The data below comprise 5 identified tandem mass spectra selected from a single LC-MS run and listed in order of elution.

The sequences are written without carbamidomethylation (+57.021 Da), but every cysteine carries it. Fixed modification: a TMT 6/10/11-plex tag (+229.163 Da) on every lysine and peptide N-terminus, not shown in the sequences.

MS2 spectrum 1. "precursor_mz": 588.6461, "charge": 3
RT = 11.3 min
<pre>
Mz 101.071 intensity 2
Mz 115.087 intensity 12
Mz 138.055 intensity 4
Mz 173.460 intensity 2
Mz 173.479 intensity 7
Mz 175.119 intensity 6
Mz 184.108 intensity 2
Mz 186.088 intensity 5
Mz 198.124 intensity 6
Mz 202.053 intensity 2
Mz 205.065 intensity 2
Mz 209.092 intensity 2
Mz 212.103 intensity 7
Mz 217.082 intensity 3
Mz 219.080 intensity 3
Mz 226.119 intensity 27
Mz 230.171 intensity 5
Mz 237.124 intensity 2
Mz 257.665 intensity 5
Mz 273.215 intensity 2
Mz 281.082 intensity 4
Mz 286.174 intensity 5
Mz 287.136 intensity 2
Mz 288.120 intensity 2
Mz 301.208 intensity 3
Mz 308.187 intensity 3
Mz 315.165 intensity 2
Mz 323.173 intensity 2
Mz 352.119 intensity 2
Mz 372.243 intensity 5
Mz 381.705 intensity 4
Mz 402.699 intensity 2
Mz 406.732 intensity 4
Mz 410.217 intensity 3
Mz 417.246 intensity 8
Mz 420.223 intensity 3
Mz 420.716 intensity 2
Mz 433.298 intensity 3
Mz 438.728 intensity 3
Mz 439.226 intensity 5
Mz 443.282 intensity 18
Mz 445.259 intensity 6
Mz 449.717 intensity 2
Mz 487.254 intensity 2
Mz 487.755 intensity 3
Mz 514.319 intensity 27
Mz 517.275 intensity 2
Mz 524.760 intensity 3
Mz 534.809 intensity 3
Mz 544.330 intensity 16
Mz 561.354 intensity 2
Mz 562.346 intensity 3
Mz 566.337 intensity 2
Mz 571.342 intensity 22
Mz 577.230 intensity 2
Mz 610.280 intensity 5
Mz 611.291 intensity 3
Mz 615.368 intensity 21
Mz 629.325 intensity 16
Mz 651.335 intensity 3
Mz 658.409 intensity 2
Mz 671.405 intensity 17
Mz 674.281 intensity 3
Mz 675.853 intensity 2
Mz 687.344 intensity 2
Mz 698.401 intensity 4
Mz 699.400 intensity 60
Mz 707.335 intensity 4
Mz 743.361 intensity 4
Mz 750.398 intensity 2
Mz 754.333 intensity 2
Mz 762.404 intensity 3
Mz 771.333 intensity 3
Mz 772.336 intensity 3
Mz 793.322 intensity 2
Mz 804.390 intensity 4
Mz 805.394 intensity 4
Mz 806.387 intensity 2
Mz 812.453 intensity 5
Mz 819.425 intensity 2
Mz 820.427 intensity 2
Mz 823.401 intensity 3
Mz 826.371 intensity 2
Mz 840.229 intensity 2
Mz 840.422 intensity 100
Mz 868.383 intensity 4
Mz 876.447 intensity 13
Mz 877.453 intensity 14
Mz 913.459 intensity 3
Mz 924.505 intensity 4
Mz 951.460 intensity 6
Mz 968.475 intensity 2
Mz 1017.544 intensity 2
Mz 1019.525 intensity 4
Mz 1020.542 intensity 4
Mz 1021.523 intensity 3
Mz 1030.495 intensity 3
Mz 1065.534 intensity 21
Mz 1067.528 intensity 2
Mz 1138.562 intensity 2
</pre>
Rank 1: AAAAGQPQPNPDLER
How sure: 99%
Close rivals: n/a
Formula: C72[13C]4H123N22[15N]O25
Peaks accounted for:
101.071,immonium Q
175.119,y1
184.108,internal PN-CO
186.088,internal GQ
198.124,internal QP-CO
212.103,internal PN
226.119,internal QP
230.171,cleaved tag
273.215,a1
287.136,y2-NH3
301.208,b1
315.165,y5²⁺
323.173,internal PQP
372.243,b2
417.246,y3
420.716,y7²⁺
443.282,b3
514.319,b4
524.760,y9-NH3²⁺
571.342,b5
629.325,y5
671.405,a6
699.400,b6
743.361,y6
823.401,y7-NH3
840.422,y7
924.505,b8
951.460,y8-NH3
968.475,y8
1065.534,y9

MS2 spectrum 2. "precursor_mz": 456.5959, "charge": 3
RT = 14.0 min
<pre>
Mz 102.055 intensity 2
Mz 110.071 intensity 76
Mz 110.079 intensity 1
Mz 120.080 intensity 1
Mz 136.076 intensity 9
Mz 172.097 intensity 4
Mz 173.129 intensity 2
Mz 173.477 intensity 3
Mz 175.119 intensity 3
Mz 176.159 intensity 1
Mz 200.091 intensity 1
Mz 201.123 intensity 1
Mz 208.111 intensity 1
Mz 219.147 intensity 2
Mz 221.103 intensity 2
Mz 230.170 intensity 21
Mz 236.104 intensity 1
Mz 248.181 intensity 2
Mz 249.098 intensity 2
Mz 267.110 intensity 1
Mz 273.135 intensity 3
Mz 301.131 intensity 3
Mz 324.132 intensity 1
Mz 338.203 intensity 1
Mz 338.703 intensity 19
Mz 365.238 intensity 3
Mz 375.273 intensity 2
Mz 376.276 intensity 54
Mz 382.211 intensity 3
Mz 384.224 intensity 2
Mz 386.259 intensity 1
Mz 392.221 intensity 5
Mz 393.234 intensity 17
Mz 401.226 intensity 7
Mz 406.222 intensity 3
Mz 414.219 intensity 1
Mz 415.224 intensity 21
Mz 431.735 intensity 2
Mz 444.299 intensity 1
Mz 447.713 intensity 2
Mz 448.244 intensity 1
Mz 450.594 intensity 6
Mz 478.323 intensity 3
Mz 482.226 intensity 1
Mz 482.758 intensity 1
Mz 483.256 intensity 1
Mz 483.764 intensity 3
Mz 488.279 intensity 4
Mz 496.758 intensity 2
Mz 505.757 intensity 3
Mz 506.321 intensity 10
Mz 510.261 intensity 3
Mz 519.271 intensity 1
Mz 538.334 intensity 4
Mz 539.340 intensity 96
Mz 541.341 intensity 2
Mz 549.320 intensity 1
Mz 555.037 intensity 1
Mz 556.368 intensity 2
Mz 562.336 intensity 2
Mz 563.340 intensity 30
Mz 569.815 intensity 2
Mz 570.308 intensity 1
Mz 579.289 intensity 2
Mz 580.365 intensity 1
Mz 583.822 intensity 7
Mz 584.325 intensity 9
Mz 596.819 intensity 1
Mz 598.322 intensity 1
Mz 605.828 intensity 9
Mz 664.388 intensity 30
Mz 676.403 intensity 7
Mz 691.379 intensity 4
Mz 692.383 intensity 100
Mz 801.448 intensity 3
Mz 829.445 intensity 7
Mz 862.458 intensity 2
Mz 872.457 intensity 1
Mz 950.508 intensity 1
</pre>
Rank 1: YLGEHYK
How sure: 98%
Close rivals: n/a
Formula: C59[13C]8H100N12[15N]2O16
Peaks accounted for:
102.055,immonium E
110.071,immonium H
136.076,immonium Y
230.170,cleaved tag
249.098,internal EH-H2O
267.110,internal EH
273.135,internal HY-CO
301.131,internal HY
324.132,internal GEH
338.703,y3²⁺
365.238,a1
376.276,y1
393.234,b1
406.222,b5-H2O²⁺
415.224,b5²⁺
431.735,y5²⁺
450.594,parent-H2O³⁺
478.323,a2
488.279,y6²⁺
496.758,b6²⁺
506.321,b2
539.340,y2
563.340,b3
664.388,a4
676.403,y3
692.383,b4
801.448,a5
829.445,b5
862.458,y5

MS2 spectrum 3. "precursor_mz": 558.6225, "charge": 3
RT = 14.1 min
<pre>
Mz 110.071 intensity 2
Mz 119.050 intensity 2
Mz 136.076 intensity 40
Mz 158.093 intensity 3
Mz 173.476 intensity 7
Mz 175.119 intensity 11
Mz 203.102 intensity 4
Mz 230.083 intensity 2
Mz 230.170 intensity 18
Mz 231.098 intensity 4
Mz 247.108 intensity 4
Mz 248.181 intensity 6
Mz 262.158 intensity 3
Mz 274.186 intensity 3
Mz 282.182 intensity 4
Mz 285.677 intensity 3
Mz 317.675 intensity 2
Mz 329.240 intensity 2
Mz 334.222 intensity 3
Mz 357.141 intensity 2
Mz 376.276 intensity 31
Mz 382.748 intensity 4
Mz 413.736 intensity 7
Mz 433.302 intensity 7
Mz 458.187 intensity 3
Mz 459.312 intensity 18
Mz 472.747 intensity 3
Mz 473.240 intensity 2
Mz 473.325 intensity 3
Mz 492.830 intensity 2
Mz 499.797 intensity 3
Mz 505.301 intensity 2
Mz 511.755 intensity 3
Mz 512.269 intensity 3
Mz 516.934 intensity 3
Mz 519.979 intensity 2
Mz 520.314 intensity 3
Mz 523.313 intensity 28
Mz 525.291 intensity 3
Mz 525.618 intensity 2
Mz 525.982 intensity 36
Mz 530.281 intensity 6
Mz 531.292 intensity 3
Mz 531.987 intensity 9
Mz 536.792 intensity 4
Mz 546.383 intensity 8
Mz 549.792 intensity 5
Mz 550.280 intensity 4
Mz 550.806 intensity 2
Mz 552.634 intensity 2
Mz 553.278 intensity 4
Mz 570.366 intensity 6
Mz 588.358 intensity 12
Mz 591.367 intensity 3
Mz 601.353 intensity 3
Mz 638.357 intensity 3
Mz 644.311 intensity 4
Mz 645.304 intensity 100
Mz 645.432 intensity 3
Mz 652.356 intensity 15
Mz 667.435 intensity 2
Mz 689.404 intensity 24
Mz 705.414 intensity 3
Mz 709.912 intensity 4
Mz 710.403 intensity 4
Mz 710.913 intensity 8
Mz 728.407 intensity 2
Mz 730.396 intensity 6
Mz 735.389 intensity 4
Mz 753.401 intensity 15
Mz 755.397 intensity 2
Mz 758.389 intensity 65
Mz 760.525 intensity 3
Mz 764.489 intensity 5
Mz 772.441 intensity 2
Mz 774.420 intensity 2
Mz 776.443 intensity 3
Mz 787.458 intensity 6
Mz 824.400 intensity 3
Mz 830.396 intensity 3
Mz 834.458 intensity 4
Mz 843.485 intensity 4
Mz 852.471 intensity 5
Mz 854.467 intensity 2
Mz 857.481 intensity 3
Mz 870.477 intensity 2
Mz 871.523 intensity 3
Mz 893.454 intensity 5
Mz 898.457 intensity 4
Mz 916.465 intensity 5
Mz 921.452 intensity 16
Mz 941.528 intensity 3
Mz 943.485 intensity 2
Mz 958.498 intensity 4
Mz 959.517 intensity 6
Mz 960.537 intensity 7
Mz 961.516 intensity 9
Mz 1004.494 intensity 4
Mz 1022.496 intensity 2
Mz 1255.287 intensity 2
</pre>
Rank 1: EGNDLYTEM[+15.9949]K
How sure: 99%
Close rivals: n/a
Formula: C66[13C]8H118N14[15N]2O25S
Peaks accounted for:
136.076,immonium Y
203.102,internal TE-CO
230.170,cleaved tag
231.098,internal TE
262.158,y2²⁺
317.675,y3-H2O²⁺
376.276,y1
459.312,y2-CH4SO
505.301,y2-H2O
512.269,b3-H2O
523.313,y2
530.281,b3
588.358,y3-CH4SO
645.304,b4
652.356,y3
689.404,y4-CH4SO
730.396,a5
735.389,y4-H2O
753.401,y4
758.389,b5
852.471,y5-CH4SO
893.454,a6
898.457,y5-H2O
916.465,y5
921.452,b6
1004.494,b7-H2O
1022.496,b7

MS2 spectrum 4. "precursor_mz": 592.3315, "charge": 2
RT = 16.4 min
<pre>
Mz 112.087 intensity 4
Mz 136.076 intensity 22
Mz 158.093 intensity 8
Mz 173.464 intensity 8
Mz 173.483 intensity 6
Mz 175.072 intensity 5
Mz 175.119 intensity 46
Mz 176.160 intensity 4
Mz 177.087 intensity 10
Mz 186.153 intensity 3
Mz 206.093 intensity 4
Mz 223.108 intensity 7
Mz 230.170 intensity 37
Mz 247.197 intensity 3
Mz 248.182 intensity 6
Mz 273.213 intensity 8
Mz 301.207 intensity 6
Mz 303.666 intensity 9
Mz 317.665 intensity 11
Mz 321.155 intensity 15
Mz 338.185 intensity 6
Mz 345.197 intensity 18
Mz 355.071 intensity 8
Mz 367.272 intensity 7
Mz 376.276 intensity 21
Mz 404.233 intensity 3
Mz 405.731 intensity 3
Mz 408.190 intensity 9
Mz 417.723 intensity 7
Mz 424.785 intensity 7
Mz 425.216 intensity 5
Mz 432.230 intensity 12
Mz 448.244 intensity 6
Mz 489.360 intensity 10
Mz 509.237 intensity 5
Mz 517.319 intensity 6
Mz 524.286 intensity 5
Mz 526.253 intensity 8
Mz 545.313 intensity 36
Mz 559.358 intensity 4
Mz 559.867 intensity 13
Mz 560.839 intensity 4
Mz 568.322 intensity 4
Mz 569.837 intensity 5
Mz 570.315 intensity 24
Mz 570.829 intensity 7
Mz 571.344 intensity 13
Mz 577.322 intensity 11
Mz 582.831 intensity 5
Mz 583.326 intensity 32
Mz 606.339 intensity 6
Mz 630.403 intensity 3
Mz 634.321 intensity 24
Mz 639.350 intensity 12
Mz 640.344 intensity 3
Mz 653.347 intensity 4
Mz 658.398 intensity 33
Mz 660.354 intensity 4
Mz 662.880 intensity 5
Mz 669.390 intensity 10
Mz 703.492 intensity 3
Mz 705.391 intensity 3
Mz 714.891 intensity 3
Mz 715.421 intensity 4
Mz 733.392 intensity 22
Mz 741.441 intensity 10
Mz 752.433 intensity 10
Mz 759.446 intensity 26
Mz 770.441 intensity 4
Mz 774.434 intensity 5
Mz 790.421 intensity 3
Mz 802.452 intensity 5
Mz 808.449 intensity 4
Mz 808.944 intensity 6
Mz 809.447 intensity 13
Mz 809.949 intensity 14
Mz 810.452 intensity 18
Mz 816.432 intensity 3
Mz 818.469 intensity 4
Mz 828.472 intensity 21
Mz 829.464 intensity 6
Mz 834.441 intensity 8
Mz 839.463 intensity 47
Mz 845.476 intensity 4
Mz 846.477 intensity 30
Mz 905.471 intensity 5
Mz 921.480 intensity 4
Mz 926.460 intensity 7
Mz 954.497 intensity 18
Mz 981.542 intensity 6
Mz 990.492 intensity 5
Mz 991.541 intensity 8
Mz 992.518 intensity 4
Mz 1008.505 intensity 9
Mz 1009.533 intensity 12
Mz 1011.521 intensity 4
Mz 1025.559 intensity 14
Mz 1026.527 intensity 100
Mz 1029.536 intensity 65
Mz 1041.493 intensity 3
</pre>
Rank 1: DSIITSYR
How sure: 99%
Close rivals: n/a
Formula: C49[13C]4H87N12[15N]O17
Peaks accounted for:
112.087,immonium R-NH3
136.076,immonium Y
158.093,y1-NH3
175.119,y1
230.170,cleaved tag
321.155,y2-NH3
338.185,y2
345.197,b1
404.233,a2
408.190,y3-NH3
425.216,y3
432.230,b2
509.237,y4-NH3
517.319,a3
545.313,b3
583.326,parent-H2O²⁺
630.403,a4
639.350,y5
658.398,b4
741.441,b5-H2O
752.433,y6
759.446,b5
828.472,b6-H2O
839.463,y7
846.477,b6
981.542,a7
991.541,b7-H2O
1009.533,b7

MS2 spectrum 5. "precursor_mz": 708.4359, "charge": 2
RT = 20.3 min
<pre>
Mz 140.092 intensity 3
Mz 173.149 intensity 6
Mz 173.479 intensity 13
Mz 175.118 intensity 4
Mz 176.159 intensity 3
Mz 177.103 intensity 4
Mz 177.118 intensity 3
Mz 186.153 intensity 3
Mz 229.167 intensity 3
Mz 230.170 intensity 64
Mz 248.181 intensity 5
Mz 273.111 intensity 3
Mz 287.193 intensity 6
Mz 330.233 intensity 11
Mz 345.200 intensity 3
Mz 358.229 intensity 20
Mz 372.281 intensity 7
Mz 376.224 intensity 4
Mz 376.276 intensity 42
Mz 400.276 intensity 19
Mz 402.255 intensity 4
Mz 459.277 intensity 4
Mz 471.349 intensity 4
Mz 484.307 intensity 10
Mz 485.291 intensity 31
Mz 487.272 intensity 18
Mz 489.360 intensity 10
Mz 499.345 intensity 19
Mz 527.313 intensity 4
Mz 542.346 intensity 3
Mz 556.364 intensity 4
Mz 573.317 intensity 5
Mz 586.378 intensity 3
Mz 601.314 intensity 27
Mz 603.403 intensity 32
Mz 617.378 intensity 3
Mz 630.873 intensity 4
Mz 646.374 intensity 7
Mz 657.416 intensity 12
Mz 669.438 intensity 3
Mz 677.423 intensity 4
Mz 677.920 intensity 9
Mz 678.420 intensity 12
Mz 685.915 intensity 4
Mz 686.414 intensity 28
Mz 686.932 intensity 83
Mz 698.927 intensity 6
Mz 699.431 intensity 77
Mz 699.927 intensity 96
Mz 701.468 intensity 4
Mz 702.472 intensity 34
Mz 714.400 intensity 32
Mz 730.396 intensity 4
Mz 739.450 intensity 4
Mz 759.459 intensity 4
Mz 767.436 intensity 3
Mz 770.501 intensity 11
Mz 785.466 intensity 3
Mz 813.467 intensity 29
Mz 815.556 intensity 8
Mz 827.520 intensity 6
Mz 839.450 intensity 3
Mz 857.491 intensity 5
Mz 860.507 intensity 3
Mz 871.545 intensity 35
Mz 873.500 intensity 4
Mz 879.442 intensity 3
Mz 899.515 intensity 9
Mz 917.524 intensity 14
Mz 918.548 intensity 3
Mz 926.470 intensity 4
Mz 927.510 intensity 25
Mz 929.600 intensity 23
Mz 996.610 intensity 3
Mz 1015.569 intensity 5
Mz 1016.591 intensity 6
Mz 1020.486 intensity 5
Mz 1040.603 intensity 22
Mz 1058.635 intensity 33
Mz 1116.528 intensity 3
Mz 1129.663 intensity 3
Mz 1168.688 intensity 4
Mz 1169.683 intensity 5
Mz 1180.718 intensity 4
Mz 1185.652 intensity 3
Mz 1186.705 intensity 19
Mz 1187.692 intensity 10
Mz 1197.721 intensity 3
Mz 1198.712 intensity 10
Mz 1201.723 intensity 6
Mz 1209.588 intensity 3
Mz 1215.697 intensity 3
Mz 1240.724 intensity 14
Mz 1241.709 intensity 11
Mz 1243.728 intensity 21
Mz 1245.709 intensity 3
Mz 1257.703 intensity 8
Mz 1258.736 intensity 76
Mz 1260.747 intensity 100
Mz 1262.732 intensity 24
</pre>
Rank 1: QENIVNLK
How sure: 99%
Close rivals: n/a
Formula: C57[13C]8H112N14[15N]2O18
Peaks accounted for:
230.170,cleaved tag
330.233,a1
358.229,b1
376.276,y1
459.277,a2
471.349,y2-H2O
487.272,b2
489.360,y2
573.317,a3
586.378,y3-NH3
601.314,b3
603.403,y3
699.431,parent-H2O²⁺
699.927,parent-NH3²⁺
702.472,y4
714.400,b4
813.467,b5
815.556,y5
899.515,a6
927.510,b6
929.600,y6
1040.603,b7
1058.635,y7

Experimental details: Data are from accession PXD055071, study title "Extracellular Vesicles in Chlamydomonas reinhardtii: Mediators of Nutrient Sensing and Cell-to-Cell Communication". The sample was sourced from Chlamydomonas reinhardtii. Sample conditions: material: extracellular vesicles from culture medium. Peptides were generated by digestion with trypsin. Fragmentation: HCD; instrument: Orbitrap Fusion.